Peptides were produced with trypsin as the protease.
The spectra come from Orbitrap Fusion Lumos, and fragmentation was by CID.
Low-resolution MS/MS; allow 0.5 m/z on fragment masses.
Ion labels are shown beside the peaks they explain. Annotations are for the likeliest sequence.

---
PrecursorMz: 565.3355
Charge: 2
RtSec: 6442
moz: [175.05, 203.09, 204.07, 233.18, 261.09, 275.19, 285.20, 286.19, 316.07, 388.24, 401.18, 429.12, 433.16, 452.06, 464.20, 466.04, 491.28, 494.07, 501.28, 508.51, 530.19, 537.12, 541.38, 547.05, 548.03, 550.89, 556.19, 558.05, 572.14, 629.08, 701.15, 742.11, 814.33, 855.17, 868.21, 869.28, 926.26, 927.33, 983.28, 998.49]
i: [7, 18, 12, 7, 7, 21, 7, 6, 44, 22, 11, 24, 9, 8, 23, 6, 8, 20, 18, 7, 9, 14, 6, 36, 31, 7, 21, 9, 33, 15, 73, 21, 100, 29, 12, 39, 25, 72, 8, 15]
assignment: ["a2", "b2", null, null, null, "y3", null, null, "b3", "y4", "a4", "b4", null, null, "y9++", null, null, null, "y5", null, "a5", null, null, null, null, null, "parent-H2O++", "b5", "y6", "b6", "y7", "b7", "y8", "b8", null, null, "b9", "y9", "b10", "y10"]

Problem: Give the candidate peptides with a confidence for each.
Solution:
1. MAILEAILAGK 0.99

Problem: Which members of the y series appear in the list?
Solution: y3, y4, y5, y6, y7, y8, y9 and y10.

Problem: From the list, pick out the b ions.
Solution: b2, b3, b4, b5, b6, b7, b8, b9 and b10.